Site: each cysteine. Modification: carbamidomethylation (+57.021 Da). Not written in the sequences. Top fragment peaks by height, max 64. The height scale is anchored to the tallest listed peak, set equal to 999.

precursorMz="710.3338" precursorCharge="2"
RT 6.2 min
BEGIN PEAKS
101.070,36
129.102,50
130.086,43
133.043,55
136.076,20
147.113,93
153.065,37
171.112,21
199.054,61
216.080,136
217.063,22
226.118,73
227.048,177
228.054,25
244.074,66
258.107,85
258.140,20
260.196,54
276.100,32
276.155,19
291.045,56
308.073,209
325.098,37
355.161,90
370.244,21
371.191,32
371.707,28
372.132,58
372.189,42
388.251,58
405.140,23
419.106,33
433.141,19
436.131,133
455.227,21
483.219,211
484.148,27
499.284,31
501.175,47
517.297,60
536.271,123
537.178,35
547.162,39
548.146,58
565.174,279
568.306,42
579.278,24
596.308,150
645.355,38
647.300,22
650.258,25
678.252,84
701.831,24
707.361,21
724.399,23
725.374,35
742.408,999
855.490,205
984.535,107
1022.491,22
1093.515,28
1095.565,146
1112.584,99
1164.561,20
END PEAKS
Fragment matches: 147.11 -> y1 +K | 260.20 -> y2 +I | 388.25 -> y3 +Q | 517.30 -> y4 +E | 645.36 -> y5 +Q | 742.41 -> y6 +P | 371.71 -> y6++ | 855.49 -> y7 +I | 984.54 -> y8 +E | 1112.58 -> y9 +Q | 308.07 -> b2 +CM(ox) | 436.13 -> b3 +Q | 565.17 -> b4 +E | 678.25 -> b5 +I | 129.10 -> y1-H2O | 130.09 -> y1-NH3 | 370.24 -> y3-H2O | 499.28 -> y4-H2O | 724.40 -> y6-H2O | 725.37 -> y6-NH3 | 1095.57 -> y9-NH3 | 244.07 -> b2-CH4SO | 372.13 -> b3-CH4SO | 419.11 -> b3-NH3 | 501.18 -> b4-CH4SO | 547.16 -> b4-H2O | 548.15 -> b4-NH3 | 133.04 -> a1 | 537.18 -> a4 | 650.26 -> a5 | 226.12 -> int. PQ | 258.11 -> int. QE | 276.10 -> int. M(ox)Q | 355.16 -> int. PQE | 371.19 -> int. QEI | 405.14 -> int. M(ox)QE | 483.22 -> int. PQEQ | 101.07 -> imm Q
Interpretation: CM(ox)QEIPQEQIK
Reliability: 99%
Molecular formula: C58H98N16O21S2
Calculated monoisotopic mass: 1418.6534 Da
Share of listed intensity explained: 76%
Observed mass: 1418.653 Da

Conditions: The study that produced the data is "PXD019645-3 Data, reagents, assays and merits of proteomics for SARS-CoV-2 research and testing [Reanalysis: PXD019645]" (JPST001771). The study provides deep proteomes of cell line models used in SARS-CoV-2 research (Calu-3, Caco-2, ACE2-transfected A549, Vero E6) and follows proteome changes upon SARS-CoV-2 infection of Vero E6 cells. It also builds spectral libraries for DIA and PRM assays of viral proteins. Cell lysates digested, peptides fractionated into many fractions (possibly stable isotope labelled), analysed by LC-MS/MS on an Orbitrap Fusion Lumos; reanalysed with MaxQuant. The sample: material: cells. The proteins had been digested by trypsin. The peptides were measured on Orbitrap Fusion Lumos.